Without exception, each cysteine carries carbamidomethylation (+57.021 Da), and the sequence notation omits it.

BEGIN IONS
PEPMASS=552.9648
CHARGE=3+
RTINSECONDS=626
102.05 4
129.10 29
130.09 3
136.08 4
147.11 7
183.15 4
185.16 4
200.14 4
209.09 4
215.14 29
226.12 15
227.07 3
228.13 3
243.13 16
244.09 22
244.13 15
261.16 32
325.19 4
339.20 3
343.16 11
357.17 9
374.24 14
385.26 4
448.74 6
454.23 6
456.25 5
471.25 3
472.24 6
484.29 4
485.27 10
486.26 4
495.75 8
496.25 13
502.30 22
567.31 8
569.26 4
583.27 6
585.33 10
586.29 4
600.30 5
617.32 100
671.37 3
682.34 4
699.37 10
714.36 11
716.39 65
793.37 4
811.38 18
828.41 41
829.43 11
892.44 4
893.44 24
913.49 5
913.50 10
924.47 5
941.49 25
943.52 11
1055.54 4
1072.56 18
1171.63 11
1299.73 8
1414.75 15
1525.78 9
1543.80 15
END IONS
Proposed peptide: LEDKVENLVDQLNK, confident, 99%
Mods: none
Formula: C71H121N19O26
Share of listed intensity explained: 80%
Stretches of unproven order: none
What each peak is: 102.05 E immonium | 129.10 y1-H2O | 130.09 y1-NH3 | 147.11 y1 | 200.14 int NL-CO | 215.14 a2 | 228.13 int NL | 243.13 b2 | 244.09 int EN | 244.13 y2-NH3 | 261.16 y2 | 343.16 int VEN | 374.24 y3 | 456.25 int VENL | 471.25 b8 2+ | 472.24 int EDKV | 484.29 y4-H2O | 485.27 y4-NH3 | 486.26 b4 | 502.30 y4 | 567.31 b5-H2O | 585.33 b5 | 600.30 y5-NH3 | 617.32 y5 | 699.37 y6-NH3 | 714.36 b6 | 716.39 y6 | 811.38 b7-NH3 | 828.41 b7 | 913.50 a8 | 924.47 b8-NH3 | 941.49 b8 | 943.52 y8 | 1055.54 y9-NH3 | 1072.56 y9 | 1171.63 y10 | 1299.73 y11 | 1414.75 y12 | 1525.78 y13-H2O | 1543.80 y13

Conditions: The enzyme used for digestion was trypsin. These spectra were measured on Orbitrap Fusion Lumos.